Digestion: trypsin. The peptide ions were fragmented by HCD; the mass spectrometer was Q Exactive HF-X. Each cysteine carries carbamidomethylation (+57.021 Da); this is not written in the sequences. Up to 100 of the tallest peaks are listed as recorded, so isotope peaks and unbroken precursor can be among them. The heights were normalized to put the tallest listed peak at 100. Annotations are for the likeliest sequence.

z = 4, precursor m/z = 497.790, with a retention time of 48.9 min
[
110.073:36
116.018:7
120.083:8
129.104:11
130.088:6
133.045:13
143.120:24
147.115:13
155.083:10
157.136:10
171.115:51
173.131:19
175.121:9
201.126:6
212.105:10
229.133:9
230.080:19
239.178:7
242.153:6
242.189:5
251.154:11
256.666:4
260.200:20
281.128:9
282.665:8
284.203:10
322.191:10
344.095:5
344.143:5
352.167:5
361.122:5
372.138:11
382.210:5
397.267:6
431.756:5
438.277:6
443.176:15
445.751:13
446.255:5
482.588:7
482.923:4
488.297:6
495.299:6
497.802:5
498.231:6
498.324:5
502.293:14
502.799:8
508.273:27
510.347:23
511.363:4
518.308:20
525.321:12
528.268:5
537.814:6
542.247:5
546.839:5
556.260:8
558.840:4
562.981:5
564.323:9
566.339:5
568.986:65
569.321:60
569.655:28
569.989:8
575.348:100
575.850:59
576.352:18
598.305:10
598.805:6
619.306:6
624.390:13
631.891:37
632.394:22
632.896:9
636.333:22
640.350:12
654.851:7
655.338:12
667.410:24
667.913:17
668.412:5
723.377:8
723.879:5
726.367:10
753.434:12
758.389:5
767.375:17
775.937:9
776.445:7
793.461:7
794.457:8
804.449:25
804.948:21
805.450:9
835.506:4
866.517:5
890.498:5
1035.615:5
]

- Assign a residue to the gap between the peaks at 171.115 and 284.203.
  The residue mass of leucine or isoleucine (L/I) is 113.084, which matches the gap of 113.088.

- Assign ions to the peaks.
  147.115 -> y1, 260.200 -> y2, 510.347 -> y4, 546.839 -> y9(2+), 575.348 -> y10(2+), 631.891 -> y11(2+), 667.410 -> y12(2+), 775.937 -> y14(2+), 804.449 -> y15(2+), 568.986 -> y16(3+), 171.115 -> b2, 284.203 -> b3, 438.277 -> b5, 495.299 -> b6, 655.338 -> b7, 726.367 -> b8, 129.104 -> y1-18, 130.088 -> y1-17, 242.189 -> y2-18, 566.339 -> y10-18(2+), 143.120 -> a2, 155.083 -> internal PG, 212.105 -> internal PGG, 242.153 -> internal AIG, 251.154 -> internal LH, 372.138 -> internal PGGC, 443.176 -> internal PGGCA, 556.260 -> internal PGGCAI, 110.073 -> H immonium, 133.045 -> C(cam) immonium, 569.321 -> y16(3+) isotope, 569.655 -> y16(3+) 2nd isotope, 569.989 -> y16(3+) 3rd isotope, 575.850 -> y10(2+) isotope, 576.352 -> y10(2+) 2nd isotope, 632.394 -> y11(2+) isotope, 632.896 -> y11(2+) 2nd isotope, 667.913 -> y12(2+) isotope, 668.412 -> y12(2+) 2nd isotope, 776.445 -> y14(2+) isotope, 804.948 -> y15(2+) isotope, 805.450 -> y15(2+) 2nd isotope

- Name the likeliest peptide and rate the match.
  #1 VALPGGCAIGTRPIDLHLK (confidence 99%)

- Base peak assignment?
  Assignment for m/z 575.348: y10(2+), i.e. the last 10 residues (GTRPIDLHLK), charge 2+.

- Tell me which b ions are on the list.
  b2, b3, b5, b6, b7 and b8.

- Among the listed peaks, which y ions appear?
  y1, y2, y4, y9, y10, y11, y12, y14, y15 and y16.